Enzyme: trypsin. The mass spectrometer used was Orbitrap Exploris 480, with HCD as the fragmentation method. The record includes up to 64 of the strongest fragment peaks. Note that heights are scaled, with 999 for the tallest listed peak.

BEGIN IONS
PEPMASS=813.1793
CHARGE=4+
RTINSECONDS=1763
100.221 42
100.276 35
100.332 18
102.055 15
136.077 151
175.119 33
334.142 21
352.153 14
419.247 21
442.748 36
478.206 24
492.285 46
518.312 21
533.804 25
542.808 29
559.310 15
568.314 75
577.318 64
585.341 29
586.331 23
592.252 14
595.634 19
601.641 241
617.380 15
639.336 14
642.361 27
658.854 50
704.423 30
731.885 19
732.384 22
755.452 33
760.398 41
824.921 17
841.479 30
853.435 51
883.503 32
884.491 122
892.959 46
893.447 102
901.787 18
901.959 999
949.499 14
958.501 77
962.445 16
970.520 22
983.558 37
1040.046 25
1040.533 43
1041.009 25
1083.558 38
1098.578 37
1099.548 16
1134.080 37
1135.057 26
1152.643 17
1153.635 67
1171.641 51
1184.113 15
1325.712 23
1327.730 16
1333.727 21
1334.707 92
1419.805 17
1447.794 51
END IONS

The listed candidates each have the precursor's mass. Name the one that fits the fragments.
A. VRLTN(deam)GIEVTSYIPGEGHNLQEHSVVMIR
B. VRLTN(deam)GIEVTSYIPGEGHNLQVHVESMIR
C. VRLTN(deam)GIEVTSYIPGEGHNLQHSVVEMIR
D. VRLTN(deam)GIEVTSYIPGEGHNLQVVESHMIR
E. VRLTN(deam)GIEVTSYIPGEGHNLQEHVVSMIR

Answer: A

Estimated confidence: 95%
Annotation: y16 2+ (901.959), y16 3+ (601.641), immonium Y (136.077), b8 (884.491), y16-NH3 2+ (893.447), b12 (1334.707), y17 2+ (958.501), b5-NH3 (568.314), b11-H2O (1153.635), b11-H2O 2+ (577.318), b13 (1447.794), b11 (1171.641), y15 2+ (853.435), b12-H2O 2+ (658.854), b9 2+ (492.285), y16-H2O 2+ (892.959), y13 2+ (760.398), y19 2+ (1083.558), y9 (1098.578), b9 (983.558), y20 2+ (1134.080), b8 2+ (442.748), b7 (755.452), y1 (175.119), y7 (841.479), y6 (704.423), b10 2+ (542.808), b5 (585.341), b6 (642.361), y18 2+ (1040.046), b10-H2O 2+ (533.804), int. PGEGH (478.206), y11 (1325.712), b11 2+ (586.331), y8 (970.520), y12 2+ 13C (732.384), int. TSY-H2O (334.142), y3 (419.247), y4 (518.312), y12 2+ (731.885), y14 2+ (824.921), a13 (1419.805), y5 (617.380), immonium E (102.055), int. PGEGHN (592.252), y17-H2O 2+ (949.499), int. TSY (352.153), y17 3+ (639.336)